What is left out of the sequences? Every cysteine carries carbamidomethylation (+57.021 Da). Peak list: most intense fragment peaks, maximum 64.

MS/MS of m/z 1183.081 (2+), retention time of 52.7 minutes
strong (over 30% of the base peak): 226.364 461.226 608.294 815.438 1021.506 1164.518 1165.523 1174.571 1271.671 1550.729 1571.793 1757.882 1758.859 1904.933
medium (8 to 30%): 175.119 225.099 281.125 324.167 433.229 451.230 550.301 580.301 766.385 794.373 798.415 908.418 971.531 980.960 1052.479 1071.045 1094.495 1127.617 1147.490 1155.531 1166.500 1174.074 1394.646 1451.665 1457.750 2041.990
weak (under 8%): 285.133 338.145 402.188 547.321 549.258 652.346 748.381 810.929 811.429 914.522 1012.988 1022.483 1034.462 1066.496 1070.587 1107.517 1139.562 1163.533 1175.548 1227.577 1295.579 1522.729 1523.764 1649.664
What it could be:
1. SHVHFWNWSGGVGVPGNGTLTR: 99%
Modifications: none | Formula: C107H153N33O29 | Calculated monoisotopic mass: 2364.1512 Da | Matched intensity: 70% | Bond coverage: 15 of 21 | Organism: Homo sapiens | Measured neutral mass: 2364.147 Da | Order taken from the database: S9-G10, P15-N17, G18-T21
Assignments:
  175.119 y(1)
  225.099 b(2)
  285.133 internal HF
  324.167 b(3)
  433.229 a(4)
  461.226 b(4)
  547.321 y(5)
  580.301 a(5)
  608.294 b(5)
  794.373 b(6)
  798.415 y(8)-NH3
  815.438 y(8)
  908.418 b(7)
  971.531 y(10)
  1012.988 y(19)-NH3++
  1021.506 y(19)++
  1066.496 a(8)
  1070.587 y(11)
  1071.045 y(20)++
  1094.495 b(8)
  1127.617 y(12)
  1139.562 y(21)++
  1174.074 precursor-H2O++
  1174.571 precursor-NH3++
  1271.671 y(14)
  1295.579 b(11)
  1394.646 b(12)
  1451.665 b(13)
  1457.750 y(15)
  1522.729 a(14)
  1550.729 b(14)
  1571.793 y(16)
  1757.882 y(17)
  1904.933 y(18)
  2041.990 y(19)

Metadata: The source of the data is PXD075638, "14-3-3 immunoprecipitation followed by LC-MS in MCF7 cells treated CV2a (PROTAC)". The sample material stems from Homo sapiens. Cleaved with trypsin. Instrument = Orbitrap Exploris 480; fragmentation = HCD.